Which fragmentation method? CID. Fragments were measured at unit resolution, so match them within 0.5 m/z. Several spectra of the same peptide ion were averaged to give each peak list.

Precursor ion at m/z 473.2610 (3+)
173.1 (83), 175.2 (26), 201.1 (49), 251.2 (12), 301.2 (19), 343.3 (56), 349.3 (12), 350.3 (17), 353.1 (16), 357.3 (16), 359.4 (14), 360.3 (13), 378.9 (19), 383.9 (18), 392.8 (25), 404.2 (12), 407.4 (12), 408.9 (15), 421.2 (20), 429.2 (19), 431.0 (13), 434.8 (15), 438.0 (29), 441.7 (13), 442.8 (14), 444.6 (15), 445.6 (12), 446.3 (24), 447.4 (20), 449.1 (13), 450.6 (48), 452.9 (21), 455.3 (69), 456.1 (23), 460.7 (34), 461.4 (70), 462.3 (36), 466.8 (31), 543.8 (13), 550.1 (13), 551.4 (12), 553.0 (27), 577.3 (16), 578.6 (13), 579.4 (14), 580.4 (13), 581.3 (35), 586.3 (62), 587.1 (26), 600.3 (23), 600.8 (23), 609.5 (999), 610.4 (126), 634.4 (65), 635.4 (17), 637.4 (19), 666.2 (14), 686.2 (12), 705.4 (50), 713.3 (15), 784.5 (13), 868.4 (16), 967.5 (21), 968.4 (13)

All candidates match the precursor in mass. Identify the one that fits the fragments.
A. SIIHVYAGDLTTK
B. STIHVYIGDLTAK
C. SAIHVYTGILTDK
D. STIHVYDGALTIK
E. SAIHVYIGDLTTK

SIIHVYAGDLTTK, candidate A.

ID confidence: very high, 99%
Annotation:
173.1,a2
175.2,y3 2+
201.1,b2
392.8,b7 2+
553.0,y10 2+
600.3,y11-H2O 2+
609.5,y11 2+
634.4,y6
635.4,y6 isotope
705.4,y7
967.5,y9
968.4,y9 isotope